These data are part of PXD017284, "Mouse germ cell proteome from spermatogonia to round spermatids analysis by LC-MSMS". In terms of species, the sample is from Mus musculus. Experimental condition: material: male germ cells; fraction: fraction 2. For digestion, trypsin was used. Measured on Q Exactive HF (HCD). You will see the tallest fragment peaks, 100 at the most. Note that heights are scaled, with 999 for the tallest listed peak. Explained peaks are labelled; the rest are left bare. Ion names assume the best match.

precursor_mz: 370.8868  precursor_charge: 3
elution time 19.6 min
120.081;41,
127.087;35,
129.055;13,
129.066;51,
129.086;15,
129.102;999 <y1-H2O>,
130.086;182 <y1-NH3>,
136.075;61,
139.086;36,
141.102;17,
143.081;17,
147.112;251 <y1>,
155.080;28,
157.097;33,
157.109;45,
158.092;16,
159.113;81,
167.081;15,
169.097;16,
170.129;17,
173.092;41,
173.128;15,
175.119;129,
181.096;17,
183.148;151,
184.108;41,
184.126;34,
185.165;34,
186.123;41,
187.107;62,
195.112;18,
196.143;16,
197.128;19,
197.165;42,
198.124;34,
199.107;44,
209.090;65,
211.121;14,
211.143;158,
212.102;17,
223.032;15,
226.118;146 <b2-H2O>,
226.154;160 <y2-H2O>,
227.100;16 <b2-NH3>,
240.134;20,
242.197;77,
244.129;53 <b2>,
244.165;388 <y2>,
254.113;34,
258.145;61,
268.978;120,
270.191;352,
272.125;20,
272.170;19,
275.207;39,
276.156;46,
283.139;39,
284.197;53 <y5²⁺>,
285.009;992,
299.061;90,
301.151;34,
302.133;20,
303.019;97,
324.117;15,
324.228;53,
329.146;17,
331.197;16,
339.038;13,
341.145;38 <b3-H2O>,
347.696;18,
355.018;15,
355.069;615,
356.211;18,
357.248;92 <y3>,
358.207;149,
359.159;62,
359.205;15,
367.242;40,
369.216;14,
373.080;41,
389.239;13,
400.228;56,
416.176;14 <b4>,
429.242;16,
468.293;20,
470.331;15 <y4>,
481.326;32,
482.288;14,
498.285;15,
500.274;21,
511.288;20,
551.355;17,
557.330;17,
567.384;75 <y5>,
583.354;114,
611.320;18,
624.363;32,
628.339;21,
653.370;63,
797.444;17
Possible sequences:
1. DKDGKPLLPK (0.99)
Molecular formula: C50H87N13O15
Theoretical neutral mass: 1109.6445 Da
Mass error: -5.3 ppm
Bond coverage: 7 of 9
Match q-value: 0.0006
Protein match: Calpastatin (Cast, P51125)
Position in protein: 566-575
Neutral mass: 1109.639 Da
Residues the ladder does not order: D1-K2, D3-G4